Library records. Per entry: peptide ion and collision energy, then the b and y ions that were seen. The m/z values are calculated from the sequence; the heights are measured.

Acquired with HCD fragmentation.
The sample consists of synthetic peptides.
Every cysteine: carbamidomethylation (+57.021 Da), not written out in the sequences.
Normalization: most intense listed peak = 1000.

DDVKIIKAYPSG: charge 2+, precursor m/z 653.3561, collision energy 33
  163.071=50 y2
  231.061=140 b2
  260.124=1000 y3
  330.130=80 b3
  423.187=130 y4
  458.225=50 b4
  488.795=130 y9(2+)
  494.225=10 y5
  523.798=20 b9(2+)
  538.329=80 y10(2+)
  571.309=180 b5
  572.324=50 b10(2+)
  595.843=30 y11(2+)
  615.840=10 b11(2+)
  622.320=110 y6
  684.393=70 b6
  735.404=160 y7
  848.488=140 y8
  883.525=60 b8
  976.583=60 y9
  1046.588=90 b9

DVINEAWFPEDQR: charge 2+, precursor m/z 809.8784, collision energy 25
  175.119=30 y1
  215.103=190 b2
  303.178=170 y2
  328.187=90 b3
  418.204=40 y3
  442.230=60 b4
  547.247=20 y4
  571.272=160 b5
  642.309=170 b6
  644.300=1000 y5
  646.289=20 y10(2+)
  702.831=30 y11(2+)
  791.368=680 y6
  828.389=110 b7
  975.457=80 b8
  977.448=490 y7
  1048.485=290 y8
  1177.527=90 y9
  1291.570=150 y10
  1404.654=20 y11

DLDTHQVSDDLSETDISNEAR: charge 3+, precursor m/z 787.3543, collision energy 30
  175.119=180 y1
  229.118=80 b2
  246.156=160 y2
  489.242=160 y4
  506.223=40 b9(2+)
  563.736=200 b10(2+)
  576.274=1000 y5
  582.252=50 b5
  663.794=50 b12(2+)
  689.358=640 y6
  710.310=200 b6
  804.385=620 y7
  809.379=440 b7
  896.411=70 b8
  905.432=680 y8
  1011.438=180 b9
  1034.475=370 y9
  1121.507=350 y10
  1126.465=660 b10
  1239.549=270 b11
  1326.581=70 b12

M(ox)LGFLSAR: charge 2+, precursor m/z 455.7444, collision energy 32
  175.119=120 y1
  246.156=40 y2
  261.127=270 b2
  318.148=80 b3
  333.188=310 y3
  446.272=220 y4
  593.341=170 y5
  650.362=1000 y6
  763.446=150 y7

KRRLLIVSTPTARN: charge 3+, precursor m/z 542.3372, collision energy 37
  133.061=281 y1
  221.156=125 b3(2+)
  279.653=406 y5(2+)
  330.177=62 y6(2+)
  334.240=188 b5(2+)
  360.199=62 y3
  390.782=250 b6(2+)
  440.316=250 b7(2+)
  461.247=125 y4
  483.832=156 b8(2+)
  534.356=219 b9(2+)
  558.299=1000 y5
  633.406=156 b11(2+)
  659.347=219 y6
  668.925=188 b12(2+)
  670.904=62 y12(2+)
  746.379=688 y7
  780.557=62 b6
  845.448=281 y8
  958.532=62 y9

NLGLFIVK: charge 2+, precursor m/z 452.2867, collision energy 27
  147.113=140 y1
  228.134=290 b2
  246.181=150 y2
  285.156=50 b3
  359.265=110 y3
  395.265=50 y7(2+)
  506.334=120 y4
  619.418=70 y5
  676.439=1000 y6
  789.523=50 y7

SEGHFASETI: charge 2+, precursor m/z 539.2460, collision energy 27
  132.102=770 y1
  217.082=150 b2
  233.150=920 y2
  358.654=20 b7(2+)
  362.192=10 y3
  411.162=150 b4
  423.175=120 b8(2+)
  431.209=50 y8(2+)
  449.224=10 y4
  473.699=280 b9(2+)
  558.231=250 b5
  629.268=520 b6
  716.300=250 b7
  845.342=1000 b8
  861.410=80 y8
  946.390=800 b9